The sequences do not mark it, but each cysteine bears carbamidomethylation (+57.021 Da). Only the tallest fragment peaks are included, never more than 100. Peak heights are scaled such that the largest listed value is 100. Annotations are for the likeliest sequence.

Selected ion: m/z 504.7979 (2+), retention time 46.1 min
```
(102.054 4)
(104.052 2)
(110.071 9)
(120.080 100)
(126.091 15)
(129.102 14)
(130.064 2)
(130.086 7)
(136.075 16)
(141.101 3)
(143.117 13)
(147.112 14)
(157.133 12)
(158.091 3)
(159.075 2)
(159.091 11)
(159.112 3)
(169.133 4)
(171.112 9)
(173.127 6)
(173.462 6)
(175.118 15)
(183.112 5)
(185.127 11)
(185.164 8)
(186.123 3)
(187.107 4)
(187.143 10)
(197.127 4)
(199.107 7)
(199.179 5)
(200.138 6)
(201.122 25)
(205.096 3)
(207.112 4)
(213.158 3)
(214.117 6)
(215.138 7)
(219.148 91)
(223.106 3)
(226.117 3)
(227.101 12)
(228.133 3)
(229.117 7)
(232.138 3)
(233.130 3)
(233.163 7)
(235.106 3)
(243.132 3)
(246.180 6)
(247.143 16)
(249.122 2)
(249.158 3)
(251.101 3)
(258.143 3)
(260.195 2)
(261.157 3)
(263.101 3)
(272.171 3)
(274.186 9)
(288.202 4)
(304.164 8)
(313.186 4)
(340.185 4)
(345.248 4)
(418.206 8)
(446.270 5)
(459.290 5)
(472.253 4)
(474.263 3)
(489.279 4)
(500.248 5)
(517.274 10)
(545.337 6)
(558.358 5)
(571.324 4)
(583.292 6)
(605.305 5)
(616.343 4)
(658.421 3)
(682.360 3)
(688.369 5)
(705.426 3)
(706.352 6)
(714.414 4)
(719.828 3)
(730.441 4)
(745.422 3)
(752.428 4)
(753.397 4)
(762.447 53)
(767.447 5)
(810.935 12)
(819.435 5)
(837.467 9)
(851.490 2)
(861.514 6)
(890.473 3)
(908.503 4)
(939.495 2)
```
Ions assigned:
  147.112 y1 +K
  246.180 y2 +V
  345.248 y3 +V
  459.290 y4 +N
  558.358 y5 +V
  705.426 y6 +F
  762.447 y7 +G
  861.514 y8 +V
  247.143 b2 +FV
  304.164 b3 +G
  129.102 y1-18
  130.086 y1-17
  745.422 y7-17
  219.148 a2
  313.186 internal VNV
  418.206 internal GFVN
  120.080 Imm-F
Plausible peptides:
- FVGFVNVVK (confidence 99%)
Modified residues: none | Formula: C50H77N11O11 | Monoisotopic mass: 1007.5804 Da | Error: +0.8 ppm | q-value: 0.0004 | Measured neutral mass: 1007.581 Da

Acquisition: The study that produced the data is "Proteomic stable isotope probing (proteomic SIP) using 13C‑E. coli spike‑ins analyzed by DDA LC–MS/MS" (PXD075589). Proteins were subjected to digestion with trypsin. Spectra were recorded on Orbitrap Fusion using HCD fragmentation.